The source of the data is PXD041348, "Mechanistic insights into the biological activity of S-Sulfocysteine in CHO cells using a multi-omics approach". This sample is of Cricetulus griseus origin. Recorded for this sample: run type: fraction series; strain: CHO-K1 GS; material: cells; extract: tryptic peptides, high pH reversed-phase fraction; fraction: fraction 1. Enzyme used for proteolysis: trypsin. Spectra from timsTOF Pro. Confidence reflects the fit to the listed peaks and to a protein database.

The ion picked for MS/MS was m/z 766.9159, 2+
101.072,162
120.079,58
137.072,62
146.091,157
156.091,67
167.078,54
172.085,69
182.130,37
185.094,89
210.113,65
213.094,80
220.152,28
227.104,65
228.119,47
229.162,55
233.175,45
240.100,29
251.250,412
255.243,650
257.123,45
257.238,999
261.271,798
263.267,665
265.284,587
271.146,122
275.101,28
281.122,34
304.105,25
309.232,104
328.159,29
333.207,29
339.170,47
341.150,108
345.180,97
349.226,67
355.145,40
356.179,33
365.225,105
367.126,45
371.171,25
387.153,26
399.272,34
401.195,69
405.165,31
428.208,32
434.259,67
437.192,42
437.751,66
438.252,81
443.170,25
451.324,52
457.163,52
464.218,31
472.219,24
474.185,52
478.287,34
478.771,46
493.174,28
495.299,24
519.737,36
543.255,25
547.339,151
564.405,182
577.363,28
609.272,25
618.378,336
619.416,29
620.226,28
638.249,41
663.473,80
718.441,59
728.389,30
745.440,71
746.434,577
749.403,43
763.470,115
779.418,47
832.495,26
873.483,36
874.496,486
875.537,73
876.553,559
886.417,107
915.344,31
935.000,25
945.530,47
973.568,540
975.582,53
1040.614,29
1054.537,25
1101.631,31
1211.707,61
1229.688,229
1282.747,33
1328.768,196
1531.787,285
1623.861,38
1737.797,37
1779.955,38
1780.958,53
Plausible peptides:
1. (tmtpro)-ELAQQVQQVAD: 0.99
Chemical formula: C59[13C]7H110N16[15N]2O23
Precursor error: +0.4 ppm
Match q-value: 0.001
Source protein: RNA helicase (Ddx17, G3IJD1)
Residues: 176-186
Peak identities:
434.259 → b1
547.339 → b2
618.378 → b3
746.434 → b4
874.496 → b5
973.568 → b6
1101.631 → b7
1229.688 → b8
1328.768 → b9
718.441 → a4
101.072 → imm(Q)